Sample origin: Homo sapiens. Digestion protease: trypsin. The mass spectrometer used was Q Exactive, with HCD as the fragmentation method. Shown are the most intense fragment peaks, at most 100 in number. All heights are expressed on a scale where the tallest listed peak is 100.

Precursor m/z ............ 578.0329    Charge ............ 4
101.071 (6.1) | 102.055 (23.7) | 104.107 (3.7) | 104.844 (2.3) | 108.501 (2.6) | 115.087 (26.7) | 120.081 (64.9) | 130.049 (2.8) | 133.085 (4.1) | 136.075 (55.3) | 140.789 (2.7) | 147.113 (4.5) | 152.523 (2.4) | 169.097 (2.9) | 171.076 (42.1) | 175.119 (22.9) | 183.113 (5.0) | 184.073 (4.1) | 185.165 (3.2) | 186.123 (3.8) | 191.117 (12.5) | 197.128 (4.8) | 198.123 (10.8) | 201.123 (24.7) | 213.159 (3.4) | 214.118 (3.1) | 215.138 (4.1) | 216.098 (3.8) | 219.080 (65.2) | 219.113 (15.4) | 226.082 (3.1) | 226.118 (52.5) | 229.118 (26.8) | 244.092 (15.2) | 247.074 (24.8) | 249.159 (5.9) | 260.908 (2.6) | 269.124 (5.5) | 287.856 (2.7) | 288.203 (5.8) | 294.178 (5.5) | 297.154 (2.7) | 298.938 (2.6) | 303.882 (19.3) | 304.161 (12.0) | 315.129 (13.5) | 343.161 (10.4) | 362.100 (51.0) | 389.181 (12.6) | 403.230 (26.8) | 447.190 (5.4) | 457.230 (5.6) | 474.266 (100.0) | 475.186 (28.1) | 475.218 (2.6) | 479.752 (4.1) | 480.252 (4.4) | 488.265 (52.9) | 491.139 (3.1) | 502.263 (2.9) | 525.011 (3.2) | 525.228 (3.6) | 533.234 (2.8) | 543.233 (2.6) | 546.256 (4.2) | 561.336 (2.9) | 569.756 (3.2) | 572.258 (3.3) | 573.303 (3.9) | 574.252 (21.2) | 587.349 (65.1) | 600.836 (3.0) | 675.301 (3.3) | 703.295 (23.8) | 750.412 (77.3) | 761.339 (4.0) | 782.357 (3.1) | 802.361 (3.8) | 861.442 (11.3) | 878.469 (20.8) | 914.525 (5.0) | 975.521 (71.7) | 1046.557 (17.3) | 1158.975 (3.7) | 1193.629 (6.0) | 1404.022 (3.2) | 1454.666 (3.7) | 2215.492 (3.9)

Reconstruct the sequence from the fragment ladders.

The precursor ion (m/z 578.0329, charge 4+) has a neutral mass of 2308.102 Da.

From the C-terminus, the y series, with water plus one proton (19.018) as its origin:
y1 175.119: +156.101 = R
y2 304.161: +129.042 = E
y3 403.230: +99.069 = V
y4 474.266: +71.036 = A
y5 587.349: +113.083 = L/I
y6 750.412: +163.063 = Y
y7 878.469: +128.057 = Q
y8 975.521: +97.052 = P
y9 1046.557: +71.036 = A
y10 1193.629: +147.072 = F
Delta (MH+ - last y): 1115.48 = a gap of unknown composition

b series (read from the N-terminus; start 1.007, a proton):
b2 247.074: +246.067 = a gap, perhaps D + M
b3 362.100: +115.026 = D
b4 475.186: +113.086 = L/I
b5 574.252: +99.066 = V
b6 703.295: +129.043 = E
b7 802.361: +99.066 = V

Given the precursor mass, the b ion at 802.361 and the y ion at 1193.629 break bonds that are 314.13 apart: a gap, perhaps Q + W

Putting the steps together: <gap 246.067>DLVEV<gap 314.13>FAPQYLAVER. This is not a full sequence. Mass does not tell L from I, so L stands for either.

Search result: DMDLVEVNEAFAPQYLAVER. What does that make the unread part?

DM accounts for the 246.067 gap (calc. 246.067).
NEA accounts for the 314.13 gap (calc. 314.123).
The whole peptide comes to 2308.105 Da, against 2308.102 measured.

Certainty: almost certain, 99%
Peaks accounted for: 175.119 = y1, 304.161 = y2, 403.230 = y3, 474.266 = y4, 587.349 = y5, 294.178 = y5++, 750.412 = y6, 878.469 = y7, 975.521 = y8, 488.265 = y8++, 1046.557 = y9, 1193.629 = y10, 247.074 = b2, 362.100 = b3, 475.186 = b4, 574.252 = b5, 703.295 = b6, 802.361 = b7, 861.442 = y7-NH3, 479.752 = y8-NH3++, 219.080 = a2, 447.190 = a4, 546.256 = a5, 675.301 = a6, 169.097 = int AP, 185.165 = int LV-CO, 186.123 = int VN-CO, 191.117 = int AF-CO, 198.123 = int PQ-CO, 201.123 = int DL-CO, 213.159 = int LV, 214.118 = int VN, 216.098 = int NE-CO, 219.113 = int AF, 226.082 = int NE-H2O, 226.118 = int PQ, 229.118 = int DL, 244.092 = int NE, 297.154 = int APQ, 315.129 = int NEA, 343.161 = int EVN, 389.181 = int PQY, 457.230 = int DLVE, 502.263 = int PQYL, 573.303 = int PQYLA, 101.071 = imm Q, 102.055 = imm E, 120.081 = imm F, 136.075 = imm Y, 480.252 = y8-NH3++ isotope